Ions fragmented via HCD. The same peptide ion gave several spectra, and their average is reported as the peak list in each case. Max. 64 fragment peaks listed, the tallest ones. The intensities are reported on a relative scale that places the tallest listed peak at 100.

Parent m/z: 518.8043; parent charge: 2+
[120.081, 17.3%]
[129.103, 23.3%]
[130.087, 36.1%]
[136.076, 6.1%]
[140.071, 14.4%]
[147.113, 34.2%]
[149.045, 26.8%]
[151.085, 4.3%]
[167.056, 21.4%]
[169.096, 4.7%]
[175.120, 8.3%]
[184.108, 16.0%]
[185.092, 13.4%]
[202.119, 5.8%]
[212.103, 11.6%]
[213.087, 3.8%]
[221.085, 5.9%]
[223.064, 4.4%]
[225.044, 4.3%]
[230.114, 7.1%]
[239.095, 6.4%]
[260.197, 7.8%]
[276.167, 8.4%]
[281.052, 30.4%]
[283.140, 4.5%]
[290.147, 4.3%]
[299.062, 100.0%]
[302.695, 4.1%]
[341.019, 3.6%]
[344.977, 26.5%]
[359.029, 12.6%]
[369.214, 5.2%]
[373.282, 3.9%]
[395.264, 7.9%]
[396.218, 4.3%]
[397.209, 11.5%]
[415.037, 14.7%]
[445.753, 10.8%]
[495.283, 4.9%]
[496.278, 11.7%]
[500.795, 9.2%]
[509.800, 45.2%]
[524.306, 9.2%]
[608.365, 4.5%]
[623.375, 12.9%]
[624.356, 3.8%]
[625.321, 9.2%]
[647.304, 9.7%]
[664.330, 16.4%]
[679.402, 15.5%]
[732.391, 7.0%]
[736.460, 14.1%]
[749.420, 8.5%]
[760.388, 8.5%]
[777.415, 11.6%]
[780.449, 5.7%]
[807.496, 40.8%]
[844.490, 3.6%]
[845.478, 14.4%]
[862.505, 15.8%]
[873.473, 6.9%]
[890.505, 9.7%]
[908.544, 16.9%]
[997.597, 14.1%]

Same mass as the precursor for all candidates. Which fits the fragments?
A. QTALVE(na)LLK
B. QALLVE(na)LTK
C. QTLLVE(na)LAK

A
Counting the matched b and y ions gives 12 for A, 3 for B and 5 for C.

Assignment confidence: 99%
Annotated peaks:
129.103	y1-H2O
130.087	y1-NH3
147.113	y1
202.119	a2
212.103	b2-H2O
213.087	b2-NH3
230.114	b2
260.197	y2
283.140	b3-H2O
373.282	y3
397.209	b4-NH3
496.278	b5-NH3
509.800	precursor-H2O++
524.306	y4
623.375	y5
647.304	b6-NH3
664.330	b6
736.460	y6
749.420	a7
760.388	b7-NH3
777.415	b7
807.496	y7
862.505	a8
873.473	b8-NH3
890.505	b8
908.544	y8